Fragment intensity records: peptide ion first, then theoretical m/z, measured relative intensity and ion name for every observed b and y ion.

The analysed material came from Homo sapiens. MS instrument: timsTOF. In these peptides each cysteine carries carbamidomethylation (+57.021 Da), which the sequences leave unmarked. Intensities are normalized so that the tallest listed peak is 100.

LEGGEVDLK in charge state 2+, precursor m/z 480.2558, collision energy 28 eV
    717.378|100 "y7"
    846.420|38 "y8"
    474.292|31 "y4"
    300.155|12 "b3"
    243.134|10 "b2"
    603.335|10 "y5"
    375.224|10 "y3"
    260.197|9 "y2"
    700.315|7 "b7"
    357.177|6 "b4"
    660.356|5 "y6"
    813.399|4 "b8"

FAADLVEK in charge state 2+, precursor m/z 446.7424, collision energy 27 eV
    745.409|100 "y7"
    674.372|77 "y6"
    603.335|51 "y5"
    375.224|39 "y3"
    276.155|36 "y2"
    405.177|35 "b4"
    488.308|35 "y4"
    746.372|30 "b7"
    518.261|16 "b5"
    617.329|13 "b6"

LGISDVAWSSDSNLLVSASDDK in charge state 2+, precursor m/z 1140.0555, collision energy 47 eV
    486.256|100 "b5"
    721.336|80 "y7"
    535.236|64 "y5"
    464.199|62 "y4"
    585.324|62 "b6"
    842.441|54 "b8"
    929.473|54 "b9"
    622.268|53 "y6"
    1623.750|51 "y15"
    1061.547|50 "y10"
    284.197|46 "b3"
    1131.532|43 "b11"
    834.420|37 "y8"
    1016.505|37 "b10"
    1218.564|31 "b12"
    1437.670|30 "y14"
    1445.691|26 "b14"
    1350.638|26 "y13"
    656.361|23 "b7"

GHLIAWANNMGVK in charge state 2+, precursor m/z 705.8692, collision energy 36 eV
    919.445|100 "y8"
    308.172|95 "b3"
    678.372|86 "b6"
    303.203|76 "y3"
    990.483|66 "y9"
    1103.567|58 "y10"
    749.409|54 "b7"
    733.366|49 "y7"
    662.329|43 "y6"
    492.293|37 "b5"
    1216.651|31 "y11"
    1264.625|23 "b12"

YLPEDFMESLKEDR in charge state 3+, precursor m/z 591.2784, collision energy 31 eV
    748.340|100 "y12^2+"
    699.814|55 "y11^2+"
    438.725|35 "y7^2+"
    635.293|29 "y10^2+"
    577.779|26 "y9^2+"
    1007.483|25 "y8"
    290.146|25 "y2"
    747.400|24 "y6"
    876.442|22 "y7"
    419.188|19 "y3"
    277.155|18 "b2"
    504.245|18 "y8^2+"
    1154.551|18 "y9"
    547.283|17 "y4"
    660.367|16 "y5"
    1269.578|10 "y10"

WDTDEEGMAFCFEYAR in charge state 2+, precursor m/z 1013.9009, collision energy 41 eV
    845.361|100 "y6"
    538.262|71 "y4"
    518.188|59 "b4"
    1035.372|59 "b9"
    403.161|58 "b3"
    1182.441|45 "b10"
    992.429|42 "y7"
    1063.467|40 "y8"
    685.330|39 "y5"
    833.295|39 "b7"
    1509.614|39 "y12"
    776.273|36 "b6"
    409.219|34 "y3"
    1380.571|31 "y11"
    246.156|31 "y2"
    1251.529|30 "y10"
    647.231|27 "b5"
    1624.641|27 "y13"
    964.335|26 "b8"
    302.114|25 "b2"
    1342.471|18 "b11"
    1194.507|17 "y9"

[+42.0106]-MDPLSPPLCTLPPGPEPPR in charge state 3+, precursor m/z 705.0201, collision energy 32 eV
    959.531|100 "y9"
    749.394|95 "y7"
    807.919|90 "y15^2+"
    386.138|72 "b3"
    595.320|56 "y5"
    864.461|46 "y16^2+"
    499.222|33 "b4"
    846.447|22 "y8"

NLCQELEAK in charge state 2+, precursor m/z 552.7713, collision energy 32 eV
    877.408|100 "y7"
    717.378|66 "y6"
    460.277|41 "y4"
    347.193|36 "y3"
    388.165|33 "b3"
    228.134|28 "b2"
    218.150|21 "y2"
    589.319|16 "y5"
    887.393|15 "b7"
    645.266|12 "b5"
    758.350|11 "b6"
    990.492|11 "y8"